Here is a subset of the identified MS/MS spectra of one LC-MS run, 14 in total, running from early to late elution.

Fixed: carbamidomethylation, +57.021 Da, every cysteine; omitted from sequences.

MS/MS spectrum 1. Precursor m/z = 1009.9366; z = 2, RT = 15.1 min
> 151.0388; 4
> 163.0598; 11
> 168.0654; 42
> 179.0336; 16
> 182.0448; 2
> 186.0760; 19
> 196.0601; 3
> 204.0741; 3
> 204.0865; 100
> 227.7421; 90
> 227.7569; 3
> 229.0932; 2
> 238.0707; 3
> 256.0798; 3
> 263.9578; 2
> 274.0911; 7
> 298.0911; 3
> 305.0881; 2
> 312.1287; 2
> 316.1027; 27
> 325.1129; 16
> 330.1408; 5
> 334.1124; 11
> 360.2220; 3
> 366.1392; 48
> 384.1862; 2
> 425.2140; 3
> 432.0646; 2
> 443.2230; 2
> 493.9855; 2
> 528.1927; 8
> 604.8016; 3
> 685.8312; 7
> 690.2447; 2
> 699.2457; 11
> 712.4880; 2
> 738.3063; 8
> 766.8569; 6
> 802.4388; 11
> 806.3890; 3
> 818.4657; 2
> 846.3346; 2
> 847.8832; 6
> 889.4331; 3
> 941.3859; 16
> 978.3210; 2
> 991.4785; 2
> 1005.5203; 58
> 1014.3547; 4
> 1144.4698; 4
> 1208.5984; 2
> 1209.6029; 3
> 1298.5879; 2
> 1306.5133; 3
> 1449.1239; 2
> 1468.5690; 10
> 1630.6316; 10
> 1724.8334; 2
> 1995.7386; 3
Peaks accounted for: {"ox HexNAc-2H2O": 168.0654, "ox HexNAc-H2O": 186.0760, "ox HexNAc": 204.0865, "b2+": 229.0932, "b3-H2O+": 312.1287, "b3+": 330.1408, "y3+": 360.2220, "ox HexHexNAc": 366.1392, "b4-H2O+": 425.2140, "b4+": 443.2230, "ox Hex2HexNAc": 528.1927, "Y2++": 604.8016, "Y3++": 685.8312, "Y4++": 766.8569, "Y0+": 802.4388, "Y5++": 847.8832, "Y1+": 1005.5203, "Y2+": 1208.5984, "Y2+ 13C": 1209.6029}
Assignment: N(+1216.42)NTIVNK - 90%
Calculated mass: 2017.8573 Da; Neutral mass: 2017.859 Da

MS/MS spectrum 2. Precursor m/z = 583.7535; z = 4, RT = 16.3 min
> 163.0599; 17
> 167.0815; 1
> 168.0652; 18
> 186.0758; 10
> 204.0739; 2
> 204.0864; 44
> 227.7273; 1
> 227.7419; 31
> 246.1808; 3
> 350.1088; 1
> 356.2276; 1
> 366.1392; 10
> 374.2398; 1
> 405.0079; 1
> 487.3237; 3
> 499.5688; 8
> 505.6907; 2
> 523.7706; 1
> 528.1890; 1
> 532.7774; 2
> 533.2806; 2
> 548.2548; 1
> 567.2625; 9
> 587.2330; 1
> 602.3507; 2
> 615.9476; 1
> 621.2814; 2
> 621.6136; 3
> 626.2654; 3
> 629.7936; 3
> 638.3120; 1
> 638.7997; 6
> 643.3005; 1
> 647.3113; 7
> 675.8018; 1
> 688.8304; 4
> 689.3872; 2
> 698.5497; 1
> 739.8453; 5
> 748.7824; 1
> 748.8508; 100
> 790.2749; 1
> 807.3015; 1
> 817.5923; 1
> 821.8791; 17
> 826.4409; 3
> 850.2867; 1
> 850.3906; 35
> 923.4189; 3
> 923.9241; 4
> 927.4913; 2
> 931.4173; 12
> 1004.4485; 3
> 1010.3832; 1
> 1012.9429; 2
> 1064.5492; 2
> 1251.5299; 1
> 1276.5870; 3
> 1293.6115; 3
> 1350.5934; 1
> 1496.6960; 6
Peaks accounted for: {"ox HexNAc-2H2O": 168.0652, "ox HexNAc-H2O": 186.0758, "ox HexNAc": 204.0864, "y2+": 246.1808, "b3-NH3+": 350.1088, "y3-H2O+": 356.2276, "ox HexHexNAc": 366.1392, "y3+": 374.2398, "y4+": 487.3237, "Y1+++": 499.5688, "y9-H2O++": 523.7706, "ox Hex2HexNAc": 528.1890, "y9++": 532.7774, "y9++ 13C": 533.2806, "Y1+Fuc+++": 548.2548, "Y2+++": 567.2625, "b5-H2O+": 587.2330, "y5+": 602.3507, "Y2+Fuc+++": 615.9476, "Y3+++": 621.2814, "Y3+++ 13C": 621.6136, "Y0++": 647.3113, "y6+": 689.3872, "Y1++": 748.8508, "b7-NH3+": 790.2749, "b7+": 807.3015, "Y1+Fuc++": 821.8791, "y7+": 826.4409, "Y2++": 850.3906, "Y2+Fuc++": 923.4189, "Y2+Fuc++ 13C": 923.9241, "y8+": 927.4913, "Y3++": 931.4173, "y9+": 1064.5492, "Y0+": 1293.6115, "Y1+": 1496.6960}
Assignment: DN(+1038.38)HTHSDIQVK - 90%
Calculated mass: 2330.9861 Da; Neutral mass: 2330.985 Da

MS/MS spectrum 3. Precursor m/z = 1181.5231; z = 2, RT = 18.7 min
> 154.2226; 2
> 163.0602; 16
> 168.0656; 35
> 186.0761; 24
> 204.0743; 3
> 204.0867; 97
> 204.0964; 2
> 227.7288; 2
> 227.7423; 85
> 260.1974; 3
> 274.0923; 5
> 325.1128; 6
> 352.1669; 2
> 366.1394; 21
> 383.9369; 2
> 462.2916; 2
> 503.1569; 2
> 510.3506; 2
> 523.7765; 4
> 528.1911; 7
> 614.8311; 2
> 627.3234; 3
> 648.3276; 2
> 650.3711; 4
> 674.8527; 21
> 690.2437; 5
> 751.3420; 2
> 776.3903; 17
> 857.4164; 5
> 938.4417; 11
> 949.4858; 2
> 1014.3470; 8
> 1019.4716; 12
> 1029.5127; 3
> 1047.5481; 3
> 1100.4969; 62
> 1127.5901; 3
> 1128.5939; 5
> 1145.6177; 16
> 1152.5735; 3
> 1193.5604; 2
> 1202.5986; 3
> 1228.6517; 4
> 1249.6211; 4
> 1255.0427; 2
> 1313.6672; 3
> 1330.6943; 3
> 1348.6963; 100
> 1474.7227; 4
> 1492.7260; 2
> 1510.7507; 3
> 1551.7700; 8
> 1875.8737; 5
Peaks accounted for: {"ox HexNAc-2H2O": 168.0656, "ox HexNAc-H2O": 186.0761, "ox HexNAc": 204.0867, "y2+": 260.1974, "ox HexHexNAc": 366.1394, "y4+": 462.2916, "y10++": 523.7765, "ox Hex2HexNAc": 528.1911, "y6+": 650.3711, "Y1++": 674.8527, "Y2++": 776.3903, "Y3++": 857.4164, "Y4++": 938.4417, "y9+": 949.4858, "Y5++": 1019.4716, "y10-NH3+": 1029.5127, "Y0+": 1145.6177, "Y1+": 1348.6963, "Y2+": 1551.7700, "Y4+": 1875.8737}
Assignment: VPGN(+1216.42)QTSTTLK - 90%
Calculated mass: 2361.0317 Da; Neutral mass: 2361.032 Da

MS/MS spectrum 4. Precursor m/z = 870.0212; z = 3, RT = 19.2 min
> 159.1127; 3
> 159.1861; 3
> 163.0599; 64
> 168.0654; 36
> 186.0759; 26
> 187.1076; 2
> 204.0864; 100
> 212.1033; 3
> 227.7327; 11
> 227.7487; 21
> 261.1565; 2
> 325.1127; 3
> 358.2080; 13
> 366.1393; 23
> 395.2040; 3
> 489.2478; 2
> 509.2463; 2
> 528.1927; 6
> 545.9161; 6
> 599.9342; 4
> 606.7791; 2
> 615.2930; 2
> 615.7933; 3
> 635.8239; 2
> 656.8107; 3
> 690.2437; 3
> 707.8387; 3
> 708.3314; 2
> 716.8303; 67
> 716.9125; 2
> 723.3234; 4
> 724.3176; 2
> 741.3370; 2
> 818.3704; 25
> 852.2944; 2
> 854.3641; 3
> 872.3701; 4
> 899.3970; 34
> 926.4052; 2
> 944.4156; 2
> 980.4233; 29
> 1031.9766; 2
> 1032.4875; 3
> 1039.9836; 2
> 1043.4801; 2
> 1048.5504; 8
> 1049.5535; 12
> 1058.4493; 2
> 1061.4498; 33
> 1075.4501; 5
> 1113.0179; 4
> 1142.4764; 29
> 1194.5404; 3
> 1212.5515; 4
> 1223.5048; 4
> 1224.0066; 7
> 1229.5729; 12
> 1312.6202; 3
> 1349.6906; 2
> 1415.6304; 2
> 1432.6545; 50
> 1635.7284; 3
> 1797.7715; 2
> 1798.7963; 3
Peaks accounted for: {"a2+": 159.1127, "ox HexNAc-2H2O": 168.0654, "ox HexNAc-H2O": 186.0759, "b2+": 187.1076, "ox HexNAc": 204.0864, "internal PN": 212.1033, "y2+": 261.1565, "y3+": 358.2080, "ox HexHexNAc": 366.1393, "b4+": 395.2040, "y4+": 489.2478, "b5+": 509.2463, "ox Hex2HexNAc": 528.1927, "Y2+++": 545.9161, "Y3+++": 599.9342, "Y0++": 615.2930, "Y0++ 13C": 615.7933, "Y1++": 716.8303, "b7-H2O+": 723.3234, "b7+": 741.3370, "Y2++": 818.3704, "b8-H2O+": 854.3641, "b8+": 872.3701, "Y3++": 899.3970, "Y4++": 980.4233, "y9+": 1043.4801, "Y5++": 1061.4498, "Y0+": 1229.5729, "Y1+": 1432.6545, "Y2+": 1635.7284, "Y3+": 1797.7715}
Assignment: SVAHN(+1378.48)MTMPNK - 90%
Calculated mass: 2607.0450 Da; Neutral mass: 2607.042 Da

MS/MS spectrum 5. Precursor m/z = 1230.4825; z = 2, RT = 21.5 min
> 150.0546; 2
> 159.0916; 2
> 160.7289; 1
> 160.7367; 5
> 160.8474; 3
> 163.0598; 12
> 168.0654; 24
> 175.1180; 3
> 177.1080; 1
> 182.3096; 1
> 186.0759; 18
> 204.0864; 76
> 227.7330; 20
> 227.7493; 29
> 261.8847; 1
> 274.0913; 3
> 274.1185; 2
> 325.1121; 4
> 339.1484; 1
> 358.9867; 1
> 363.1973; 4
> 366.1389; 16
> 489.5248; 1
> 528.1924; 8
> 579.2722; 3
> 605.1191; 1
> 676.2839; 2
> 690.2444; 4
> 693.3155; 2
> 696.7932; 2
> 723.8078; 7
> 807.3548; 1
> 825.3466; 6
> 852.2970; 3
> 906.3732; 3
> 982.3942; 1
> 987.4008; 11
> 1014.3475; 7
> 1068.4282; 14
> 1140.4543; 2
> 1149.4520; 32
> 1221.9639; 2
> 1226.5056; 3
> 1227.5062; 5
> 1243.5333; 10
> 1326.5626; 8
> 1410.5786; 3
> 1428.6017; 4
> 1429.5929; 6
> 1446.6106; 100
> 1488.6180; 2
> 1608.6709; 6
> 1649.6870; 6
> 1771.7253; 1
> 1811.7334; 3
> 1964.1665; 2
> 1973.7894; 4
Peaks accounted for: {"Imm-W": 159.0916, "ox HexNAc-2H2O": 168.0654, "y1+": 175.1180, "ox HexNAc-H2O": 186.0759, "ox HexNAc": 204.0864, "b2+": 274.1185, "y3+": 363.1973, "ox HexHexNAc": 366.1389, "ox Hex2HexNAc": 528.1924, "y5+": 579.2722, "y6-NH3+": 676.2839, "y6+": 693.3155, "Y1++": 723.8078, "y7+": 807.3548, "Y2++": 825.3466, "Y3++": 906.3732, "b8+": 982.3942, "Y4++": 987.4008, "Y5++": 1068.4282, "Y0+": 1243.5333, "Y1+": 1446.6106, "Y2+": 1649.6870, "Y3+": 1811.7334, "Y4+": 1973.7894}
Assignment: WSYN(+1216.42)NSETSR - 90%
Calculated mass: 2458.9494 Da; Neutral mass: 2458.950 Da

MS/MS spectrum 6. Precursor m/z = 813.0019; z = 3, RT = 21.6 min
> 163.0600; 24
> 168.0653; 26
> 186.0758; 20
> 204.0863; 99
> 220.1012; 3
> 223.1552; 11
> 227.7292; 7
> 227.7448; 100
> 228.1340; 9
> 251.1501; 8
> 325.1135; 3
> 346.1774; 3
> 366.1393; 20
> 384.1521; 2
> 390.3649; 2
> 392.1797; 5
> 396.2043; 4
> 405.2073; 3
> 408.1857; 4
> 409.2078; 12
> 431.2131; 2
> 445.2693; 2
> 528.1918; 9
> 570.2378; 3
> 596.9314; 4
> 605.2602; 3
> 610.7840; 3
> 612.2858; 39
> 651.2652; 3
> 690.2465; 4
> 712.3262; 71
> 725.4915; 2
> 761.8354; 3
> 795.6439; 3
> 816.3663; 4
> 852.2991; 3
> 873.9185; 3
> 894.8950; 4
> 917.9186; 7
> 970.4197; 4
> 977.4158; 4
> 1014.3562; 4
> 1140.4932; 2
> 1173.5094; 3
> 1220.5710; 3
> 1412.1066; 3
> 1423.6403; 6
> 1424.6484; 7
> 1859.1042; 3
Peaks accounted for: {"ox HexNAc-2H2O": 168.0653, "ox HexNAc-H2O": 186.0758, "ox HexNAc": 204.0863, "a2+": 223.1552, "b2+": 251.1501, "ox HexHexNAc": 366.1393, "b3-H2O+": 396.2043, "y4+": 405.2073, "ox Hex2HexNAc": 528.1918, "Y3+++": 596.9314, "Y0++": 610.7840, "Y1++": 712.3262, "b6+": 816.3663, "Y3++": 894.8950, "y8+": 970.4197, "Y0+": 1220.5710, "Y1+": 1423.6403, "Y1+ 13C": 1424.6484}
Assignment: HIYWTDSGN(+1216.42)K - 90%
Calculated mass: 2435.9851 Da; Neutral mass: 2435.984 Da

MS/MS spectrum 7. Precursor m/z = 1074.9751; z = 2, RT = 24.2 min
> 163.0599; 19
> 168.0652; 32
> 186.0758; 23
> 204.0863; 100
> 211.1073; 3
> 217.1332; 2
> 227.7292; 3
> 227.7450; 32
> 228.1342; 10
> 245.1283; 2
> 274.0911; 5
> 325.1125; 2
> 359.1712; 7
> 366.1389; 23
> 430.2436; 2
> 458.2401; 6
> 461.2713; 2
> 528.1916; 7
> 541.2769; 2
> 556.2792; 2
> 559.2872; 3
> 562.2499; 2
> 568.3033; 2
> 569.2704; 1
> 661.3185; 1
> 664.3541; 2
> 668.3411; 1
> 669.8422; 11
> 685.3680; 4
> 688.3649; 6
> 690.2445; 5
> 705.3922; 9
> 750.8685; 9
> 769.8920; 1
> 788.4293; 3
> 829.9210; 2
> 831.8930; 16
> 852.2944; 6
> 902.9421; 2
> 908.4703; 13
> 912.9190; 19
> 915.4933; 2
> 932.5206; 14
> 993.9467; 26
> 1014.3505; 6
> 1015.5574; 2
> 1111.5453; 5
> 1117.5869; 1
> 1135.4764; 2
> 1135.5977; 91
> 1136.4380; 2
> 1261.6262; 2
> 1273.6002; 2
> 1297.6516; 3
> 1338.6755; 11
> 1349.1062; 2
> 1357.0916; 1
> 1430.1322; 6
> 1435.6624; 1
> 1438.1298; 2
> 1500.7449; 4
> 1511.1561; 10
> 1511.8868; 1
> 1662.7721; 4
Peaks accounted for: {"ox HexNAc-2H2O": 168.0652, "ox HexNAc-H2O": 186.0758, "ox HexNAc": 204.0863, "b2-NH3+": 211.1073, "internal PF-CO": 217.1332, "b2+": 228.1342, "internal PF": 245.1283, "internal PFN": 359.1712, "ox HexHexNAc": 366.1389, "internal PFNV": 458.2401, "y4+": 461.2713, "ox Hex2HexNAc": 528.1916, "internal PFNVT": 559.2872, "Y1++": 568.3033, "b5-NH3+": 569.2704, "b6-NH3+": 668.3411, "Y2++": 669.8422, "b6+": 685.3680, "y6-NH3+": 688.3649, "y6+": 705.3922, "Y3++": 750.8685, "Y4++": 831.8930, "Y5++": 912.9190, "Y0+": 932.5206, "Y1+": 1135.5977, "Y2+": 1338.6755, "Y3+": 1500.7449, "Y4+": 1662.7721}
Assignment: VQPFN(+1216.42)VTK - 90%
Calculated mass: 2147.9356 Da; Neutral mass: 2147.936 Da

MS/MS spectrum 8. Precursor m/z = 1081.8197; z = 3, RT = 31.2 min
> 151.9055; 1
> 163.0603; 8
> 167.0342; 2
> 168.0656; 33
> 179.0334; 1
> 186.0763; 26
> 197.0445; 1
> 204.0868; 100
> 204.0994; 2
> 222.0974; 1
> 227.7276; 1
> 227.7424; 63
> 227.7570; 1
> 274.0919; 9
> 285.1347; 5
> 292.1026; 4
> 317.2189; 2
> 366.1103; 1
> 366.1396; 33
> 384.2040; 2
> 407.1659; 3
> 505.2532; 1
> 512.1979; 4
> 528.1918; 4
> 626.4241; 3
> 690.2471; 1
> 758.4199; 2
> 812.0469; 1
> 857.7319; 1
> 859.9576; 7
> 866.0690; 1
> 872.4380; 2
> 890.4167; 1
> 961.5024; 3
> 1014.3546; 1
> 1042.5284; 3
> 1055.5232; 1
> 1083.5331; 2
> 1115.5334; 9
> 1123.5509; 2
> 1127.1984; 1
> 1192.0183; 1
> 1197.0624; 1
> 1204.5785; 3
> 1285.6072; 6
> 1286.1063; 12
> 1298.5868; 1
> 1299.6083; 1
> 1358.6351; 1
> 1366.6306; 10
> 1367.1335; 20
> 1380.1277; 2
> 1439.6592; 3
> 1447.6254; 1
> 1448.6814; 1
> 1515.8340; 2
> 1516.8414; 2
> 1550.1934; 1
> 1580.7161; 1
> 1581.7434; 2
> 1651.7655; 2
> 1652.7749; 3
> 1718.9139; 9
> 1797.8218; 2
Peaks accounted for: {"ox HexNAc-2H2O": 168.0656, "ox HexNAc-H2O": 186.0763, "ox HexNAc": 204.0868, "b2+": 285.1347, "y3+": 317.2189, "ox HexHexNAc": 366.1396, "b3+": 384.2040, "ox HexHexNAcFuc": 512.1979, "ox Hex2HexNAc": 528.1918, "y6+": 626.4241, "Y0++": 758.4199, "Y1++": 859.9576, "b7+": 890.4167, "Y2++": 961.5024, "Y3++": 1042.5284, "b9-NH3+": 1083.5331, "Y4++": 1123.5509, "Y5++": 1204.5785, "Y0+": 1515.8340, "Y0+ 13C": 1516.8414, "Y1+": 1718.9139}
Assignment: FHVNYTQPLVAVK carrying about 1728 Da of N-glycan of unsettled composition - 90%
Neutral mass: 3242.437 Da

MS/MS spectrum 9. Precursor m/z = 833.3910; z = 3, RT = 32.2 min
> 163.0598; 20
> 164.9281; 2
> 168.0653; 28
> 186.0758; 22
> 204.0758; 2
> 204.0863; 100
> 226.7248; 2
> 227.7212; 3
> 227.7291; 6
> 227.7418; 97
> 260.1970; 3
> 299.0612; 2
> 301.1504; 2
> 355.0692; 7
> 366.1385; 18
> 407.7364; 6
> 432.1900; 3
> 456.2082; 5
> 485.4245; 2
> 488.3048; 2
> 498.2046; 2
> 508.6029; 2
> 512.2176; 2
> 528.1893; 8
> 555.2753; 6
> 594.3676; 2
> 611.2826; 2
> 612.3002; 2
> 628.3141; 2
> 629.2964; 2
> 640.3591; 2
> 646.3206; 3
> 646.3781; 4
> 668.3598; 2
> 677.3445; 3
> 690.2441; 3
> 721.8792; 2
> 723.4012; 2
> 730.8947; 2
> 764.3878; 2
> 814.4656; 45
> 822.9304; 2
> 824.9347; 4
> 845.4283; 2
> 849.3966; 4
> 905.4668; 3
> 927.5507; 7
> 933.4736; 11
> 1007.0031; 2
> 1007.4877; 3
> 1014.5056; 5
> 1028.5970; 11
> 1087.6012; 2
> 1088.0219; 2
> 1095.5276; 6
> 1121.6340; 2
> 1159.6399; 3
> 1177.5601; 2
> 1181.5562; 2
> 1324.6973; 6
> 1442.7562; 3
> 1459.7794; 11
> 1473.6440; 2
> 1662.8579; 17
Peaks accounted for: {"ox HexNAc-2H2O": 168.0653, "ox HexNAc-H2O": 186.0758, "ox HexNAc": 204.0863, "y2+": 260.1970, "b3+": 301.1504, "ox HexHexNAc": 366.1385, "y8++": 407.7364, "b4+": 432.1900, "internal PASAE": 456.2082, "y4+": 488.3048, "ox Hex2HexNAc": 528.1893, "internal PASAEV": 555.2753, "b6-H2O+": 628.3141, "b6-NH3+": 629.2964, "b6+": 646.3206, "y6+": 646.3781, "y8+": 814.4656, "y9+": 927.5507, "Y2++": 933.4736, "Y3++": 1014.5056, "y10+": 1028.5970, "Y4++": 1095.5276, "y11+": 1159.6399, "Y0+": 1459.7794, "Y1+": 1662.8579}
Assignment: VSNMTLPASAEVLK plus an N-glycan near 1038 Da; its composition is open - 90%
Neutral mass: 2497.151 Da

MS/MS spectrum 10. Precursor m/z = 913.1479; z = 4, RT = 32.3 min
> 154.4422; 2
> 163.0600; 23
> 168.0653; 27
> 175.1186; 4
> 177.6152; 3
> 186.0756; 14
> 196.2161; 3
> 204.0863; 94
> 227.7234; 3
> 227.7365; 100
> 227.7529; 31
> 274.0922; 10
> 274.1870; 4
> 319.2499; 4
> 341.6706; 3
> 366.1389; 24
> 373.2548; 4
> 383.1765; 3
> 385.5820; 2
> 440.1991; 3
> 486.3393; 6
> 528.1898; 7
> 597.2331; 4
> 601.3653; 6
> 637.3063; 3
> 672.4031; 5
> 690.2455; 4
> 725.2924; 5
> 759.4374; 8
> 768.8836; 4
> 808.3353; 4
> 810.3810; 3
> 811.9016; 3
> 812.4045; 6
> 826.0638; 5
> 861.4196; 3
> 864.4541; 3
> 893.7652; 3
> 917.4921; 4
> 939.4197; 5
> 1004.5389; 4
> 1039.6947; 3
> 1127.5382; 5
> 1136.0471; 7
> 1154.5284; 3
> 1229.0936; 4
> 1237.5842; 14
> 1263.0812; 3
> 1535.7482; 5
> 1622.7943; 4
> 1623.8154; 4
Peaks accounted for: {"ox HexNAc-2H2O": 168.0653, "y1+": 175.1186, "ox HexNAc-H2O": 186.0756, "ox HexNAc": 204.0863, "y2+": 274.1870, "ox HexHexNAc": 366.1389, "y3+": 373.2548, "y4+": 486.3393, "ox Hex2HexNAc": 528.1898, "b5+": 597.2331, "y5+": 601.3653, "y6+": 672.4031, "b6+": 725.2924, "y7+": 759.4374, "b7-H2O+": 808.3353, "y17-H2O++": 864.4541, "b8+": 939.4197, "y10+": 1004.5389, "Y0++": 1136.0471, "Y1++": 1237.5842}
Assignment: YTCTAQTIVDN(+1378.48)SSASADLVVR - 90%
Calculated mass: 3648.5606 Da; Neutral mass: 3648.562 Da

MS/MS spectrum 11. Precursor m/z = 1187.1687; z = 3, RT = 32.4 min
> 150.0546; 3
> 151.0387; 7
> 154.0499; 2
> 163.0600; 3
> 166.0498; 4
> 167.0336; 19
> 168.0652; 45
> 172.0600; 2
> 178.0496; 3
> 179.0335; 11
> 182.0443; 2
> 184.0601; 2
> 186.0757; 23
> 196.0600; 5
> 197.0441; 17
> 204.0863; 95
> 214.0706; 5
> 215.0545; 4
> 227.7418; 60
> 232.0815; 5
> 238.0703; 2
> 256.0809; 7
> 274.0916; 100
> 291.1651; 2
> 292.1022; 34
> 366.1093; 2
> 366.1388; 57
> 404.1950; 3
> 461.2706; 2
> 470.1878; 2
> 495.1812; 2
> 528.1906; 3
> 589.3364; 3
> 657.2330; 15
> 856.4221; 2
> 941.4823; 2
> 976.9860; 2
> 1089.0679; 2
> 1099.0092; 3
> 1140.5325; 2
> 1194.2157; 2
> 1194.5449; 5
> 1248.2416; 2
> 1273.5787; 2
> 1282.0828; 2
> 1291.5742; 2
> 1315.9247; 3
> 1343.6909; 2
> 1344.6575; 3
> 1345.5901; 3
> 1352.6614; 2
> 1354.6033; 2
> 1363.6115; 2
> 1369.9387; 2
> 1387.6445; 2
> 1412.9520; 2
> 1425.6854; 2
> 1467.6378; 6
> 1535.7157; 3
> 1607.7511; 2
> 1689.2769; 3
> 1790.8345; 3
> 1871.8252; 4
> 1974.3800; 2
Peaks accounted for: {"ox HexNAc-2H2O": 168.0652, "ox HexNAc-H2O": 186.0757, "ox HexNAc": 204.0863, "y3+": 291.1651, "ox HexHexNAc": 366.1388, "y5+": 461.2706, "ox Hex2HexNAc": 528.1906, "Y1++": 1099.0092, "Y2+Fuc++": 1273.5787, "y13+": 1343.6909, "b17+": 1790.8345}
Assignment: TNSTCSPNLDACLVAVSGK plus an N-glycan near 1566 Da; its composition is open - 90%
Neutral mass: 3558.484 Da

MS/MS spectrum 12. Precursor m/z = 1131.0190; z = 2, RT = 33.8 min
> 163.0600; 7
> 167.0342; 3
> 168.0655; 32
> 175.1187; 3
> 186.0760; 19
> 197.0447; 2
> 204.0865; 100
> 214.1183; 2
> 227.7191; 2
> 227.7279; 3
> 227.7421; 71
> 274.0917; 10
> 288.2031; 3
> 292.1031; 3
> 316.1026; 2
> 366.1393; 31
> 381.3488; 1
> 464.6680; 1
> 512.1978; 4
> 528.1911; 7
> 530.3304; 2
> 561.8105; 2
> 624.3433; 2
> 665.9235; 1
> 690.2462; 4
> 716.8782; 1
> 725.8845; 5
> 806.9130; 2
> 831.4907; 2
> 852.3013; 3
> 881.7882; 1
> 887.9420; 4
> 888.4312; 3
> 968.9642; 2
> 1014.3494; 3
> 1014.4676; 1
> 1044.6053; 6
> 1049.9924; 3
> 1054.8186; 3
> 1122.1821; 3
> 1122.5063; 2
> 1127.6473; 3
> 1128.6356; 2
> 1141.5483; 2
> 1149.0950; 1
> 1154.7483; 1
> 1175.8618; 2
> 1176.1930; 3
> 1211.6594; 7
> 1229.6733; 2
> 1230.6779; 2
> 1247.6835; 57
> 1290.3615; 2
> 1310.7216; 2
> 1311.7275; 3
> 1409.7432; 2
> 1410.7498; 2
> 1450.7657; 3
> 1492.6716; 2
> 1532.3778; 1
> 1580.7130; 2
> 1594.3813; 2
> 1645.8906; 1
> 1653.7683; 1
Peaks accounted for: {"ox HexNAc-2H2O": 168.0655, "y1+": 175.1187, "ox HexNAc-H2O": 186.0760, "ox HexNAc": 204.0865, "b2+": 214.1183, "y2+": 288.2031, "ox HexHexNAc": 366.1393, "ox Hex2HexNAc": 528.1911, "y4+": 530.3304, "Y1++": 624.3433, "Y2++": 725.8845, "Y3++": 806.9130, "y7+": 831.4907, "Y4++": 887.9420, "Y5++": 968.9642, "Y0+": 1044.6053, "Y1+": 1247.6835, "Y2+": 1450.7657}
Assignment: NVTSILELR carrying about 1216 Da of N-glycan of unsettled composition - 90%
Neutral mass: 2260.023 Da

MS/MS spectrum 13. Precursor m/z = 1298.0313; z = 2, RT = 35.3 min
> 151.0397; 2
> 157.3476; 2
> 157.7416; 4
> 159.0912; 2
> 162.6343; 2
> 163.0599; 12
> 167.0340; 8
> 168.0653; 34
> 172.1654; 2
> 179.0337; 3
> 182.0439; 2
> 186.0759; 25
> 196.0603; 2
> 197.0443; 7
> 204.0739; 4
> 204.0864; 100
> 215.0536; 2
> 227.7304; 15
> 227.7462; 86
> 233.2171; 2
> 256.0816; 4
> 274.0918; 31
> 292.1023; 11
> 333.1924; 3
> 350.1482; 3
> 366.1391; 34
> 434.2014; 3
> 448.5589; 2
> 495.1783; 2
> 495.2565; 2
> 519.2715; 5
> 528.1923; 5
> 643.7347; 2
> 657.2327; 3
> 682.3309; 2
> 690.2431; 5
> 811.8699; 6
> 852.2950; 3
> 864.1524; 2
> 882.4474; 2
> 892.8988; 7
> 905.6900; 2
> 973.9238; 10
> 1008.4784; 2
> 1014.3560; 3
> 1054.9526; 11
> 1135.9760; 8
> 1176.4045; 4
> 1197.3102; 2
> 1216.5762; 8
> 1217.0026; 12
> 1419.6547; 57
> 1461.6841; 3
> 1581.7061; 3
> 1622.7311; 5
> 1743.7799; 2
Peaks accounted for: {"Imm-W": 159.0912, "ox HexNAc-2H2O": 168.0653, "ox HexNAc-H2O": 186.0759, "ox HexNAc": 204.0864, "y2+": 333.1924, "internal YW": 350.1482, "ox HexHexNAc": 366.1391, "b4+": 434.2014, "y3+": 519.2715, "ox Hex2HexNAc": 528.1923, "y4+": 682.3309, "Y2++": 811.8699, "y6+": 882.4474, "Y3++": 892.8988, "Y4++": 973.9238, "Y5++": 1054.9526, "Y0+": 1216.5762, "Y1+": 1419.6547, "Y2+": 1622.7311}
Assignment: GYNVTYWWK, glycosylated (about 1378 Da of glycan, composition uncertain) - 90%
Neutral mass: 2594.048 Da

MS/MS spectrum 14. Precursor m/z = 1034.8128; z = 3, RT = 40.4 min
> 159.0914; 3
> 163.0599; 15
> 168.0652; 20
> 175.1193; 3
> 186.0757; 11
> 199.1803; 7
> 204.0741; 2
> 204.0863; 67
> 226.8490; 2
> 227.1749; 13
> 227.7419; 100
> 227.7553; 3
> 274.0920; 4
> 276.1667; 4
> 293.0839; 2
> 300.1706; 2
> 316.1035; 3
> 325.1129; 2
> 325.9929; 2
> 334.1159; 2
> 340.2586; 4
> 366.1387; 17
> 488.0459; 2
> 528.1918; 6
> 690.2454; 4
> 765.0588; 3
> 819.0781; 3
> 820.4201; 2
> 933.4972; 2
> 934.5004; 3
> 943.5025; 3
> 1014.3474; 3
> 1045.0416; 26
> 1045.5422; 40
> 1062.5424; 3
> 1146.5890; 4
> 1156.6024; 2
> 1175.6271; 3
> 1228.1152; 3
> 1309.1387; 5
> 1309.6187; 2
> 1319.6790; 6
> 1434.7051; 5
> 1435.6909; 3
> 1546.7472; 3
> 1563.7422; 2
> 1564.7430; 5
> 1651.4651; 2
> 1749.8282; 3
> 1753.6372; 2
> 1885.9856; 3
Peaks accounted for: {"Imm-W": 159.0914, "ox HexNAc-2H2O": 168.0652, "y1+": 175.1193, "ox HexNAc-H2O": 186.0757, "a2+": 199.1803, "ox HexNAc": 204.0863, "b2+": 227.1749, "y2+": 276.1667, "y5-H2O++": 300.1706, "b3+": 340.2586, "ox HexHexNAc": 366.1387, "ox Hex2HexNAc": 528.1918, "Y0++": 943.5025, "Y1++": 1045.0416, "Y1++ 13C": 1045.5422, "Y2++": 1146.5890, "y13+": 1546.7472, "Y0+": 1885.9856}
Assignment: ILIWEDGSLEINN(+1216.42)ITR - 90%
Calculated mass: 3101.4174 Da; Neutral mass: 3101.417 Da

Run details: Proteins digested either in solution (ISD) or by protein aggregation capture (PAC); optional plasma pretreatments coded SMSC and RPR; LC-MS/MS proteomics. The protease here was trypsin. Ion dissociation was performed by HCD.